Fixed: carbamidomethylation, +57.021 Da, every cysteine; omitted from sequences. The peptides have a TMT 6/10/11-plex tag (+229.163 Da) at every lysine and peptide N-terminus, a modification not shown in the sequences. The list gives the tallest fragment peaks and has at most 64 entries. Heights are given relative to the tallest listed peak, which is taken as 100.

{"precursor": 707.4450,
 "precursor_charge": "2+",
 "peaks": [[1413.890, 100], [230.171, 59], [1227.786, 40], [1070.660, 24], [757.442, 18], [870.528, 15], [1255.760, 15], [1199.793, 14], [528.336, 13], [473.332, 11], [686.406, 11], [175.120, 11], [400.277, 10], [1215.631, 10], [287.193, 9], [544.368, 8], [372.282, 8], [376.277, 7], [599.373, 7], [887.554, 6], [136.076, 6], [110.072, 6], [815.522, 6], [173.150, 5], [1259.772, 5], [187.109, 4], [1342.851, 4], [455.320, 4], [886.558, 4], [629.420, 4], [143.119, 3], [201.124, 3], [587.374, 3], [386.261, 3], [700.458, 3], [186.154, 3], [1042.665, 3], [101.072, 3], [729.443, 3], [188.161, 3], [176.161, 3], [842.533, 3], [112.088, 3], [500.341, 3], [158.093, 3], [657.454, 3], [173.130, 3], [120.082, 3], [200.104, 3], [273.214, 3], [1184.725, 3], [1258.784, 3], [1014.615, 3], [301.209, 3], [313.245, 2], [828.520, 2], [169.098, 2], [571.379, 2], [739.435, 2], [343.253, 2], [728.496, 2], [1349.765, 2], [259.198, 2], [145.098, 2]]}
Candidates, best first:
1. GLQASAIKPA (99%)
PTMs: only the fixed ones; Molecular formula: C58[13C]8H114N14[15N]2O17; Precursor mass error: -0.2 ppm; Bonds covered: 8 of 9; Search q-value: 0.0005; From protein: Cold shock-like protein CspA (H16_B0002, Q0K5B6); Taxon: Cupriavidus necator
Annotation: 101.072: immonium Q, 169.098: y2-H2O, 187.109: y2, 230.171: cleaved tag, 259.198: a1, 287.193: b1, 372.282: a2, 400.277: b2, 500.341: a3, 528.336: b3, 544.368: y3, 571.379: a4, 599.373: b4, 629.420: internal SAIK, 657.454: y4, 686.406: b5, 728.496: y5, 729.443: a6, 739.435: b6-H2O, 757.442: b6, 815.522: y6, 842.533: a7, 870.528: b7, 886.558: y7, 1014.615: y8, 1199.793: a8, 1227.786: b8, 1413.890: precursor

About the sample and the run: Species sampled: Cupriavidus necator H16. Recorded for this sample: strain: H16; material: cells. enzyme=trypsin. MS used: Q Exactive. Peaks come from MaxQuant's processed lists, in which most multiply charged fragments are given as 1+.